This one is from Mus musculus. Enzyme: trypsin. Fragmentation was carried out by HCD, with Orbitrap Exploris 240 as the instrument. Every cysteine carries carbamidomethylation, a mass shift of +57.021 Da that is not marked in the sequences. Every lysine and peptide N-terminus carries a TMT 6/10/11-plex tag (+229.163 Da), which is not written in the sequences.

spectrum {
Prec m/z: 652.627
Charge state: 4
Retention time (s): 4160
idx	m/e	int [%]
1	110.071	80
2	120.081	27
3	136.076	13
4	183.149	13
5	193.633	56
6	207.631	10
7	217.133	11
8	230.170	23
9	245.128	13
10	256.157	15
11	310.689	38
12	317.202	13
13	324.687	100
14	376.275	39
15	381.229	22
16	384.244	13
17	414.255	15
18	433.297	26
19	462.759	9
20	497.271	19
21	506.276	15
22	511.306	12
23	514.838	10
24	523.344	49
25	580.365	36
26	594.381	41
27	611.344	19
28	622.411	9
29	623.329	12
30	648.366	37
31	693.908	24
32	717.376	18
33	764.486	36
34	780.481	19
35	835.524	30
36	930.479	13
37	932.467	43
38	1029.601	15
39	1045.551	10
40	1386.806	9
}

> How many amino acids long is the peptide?
Residue count: 20.

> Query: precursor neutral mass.
Neutral mass = 4 × (m/z − 1.00728) = 2606.479 Da.

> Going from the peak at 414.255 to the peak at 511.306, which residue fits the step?
The interval measures 97.051 and matches proline (P), residue mass 97.053.

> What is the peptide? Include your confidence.
SPPHIYSPIPFLGHAIAFGK [99%]

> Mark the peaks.
* 110.071 = immonium H
* 120.081 = immonium F
* 136.076 = immonium Y
* 217.133 = internal PF-CO
* 230.170 = cleaved tag
* 245.128 = internal PF
* 317.202 = b1
* 324.687 = b4 2+
* 376.275 = y1
* 381.229 = b5 2+
* 414.255 = b2
* 433.297 = y2
* 462.759 = b6 2+
* 497.271 = b7-H2O 2+
* 506.276 = b7 2+
* 511.306 = b3
* 580.365 = y3
* 611.344 = b9 2+
* 623.329 = internal PFLGHA
* 648.366 = b4
* 693.908 = y11 2+
* 764.486 = y5
* 835.524 = y6
* 1029.601 = y8
* 1386.806 = y11

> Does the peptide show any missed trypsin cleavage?
It has none.

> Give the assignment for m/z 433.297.
The ion observed at m/z 433.297 is y2. It represents the last 2 residues (GK), charge 1+.

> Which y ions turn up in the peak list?
y1, y2, y3, y5, y6, y8 and y11.

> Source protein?
Lanosterol 14-alpha demethylase (Cyp51a1, Q8K0C4), residues 60 to 79.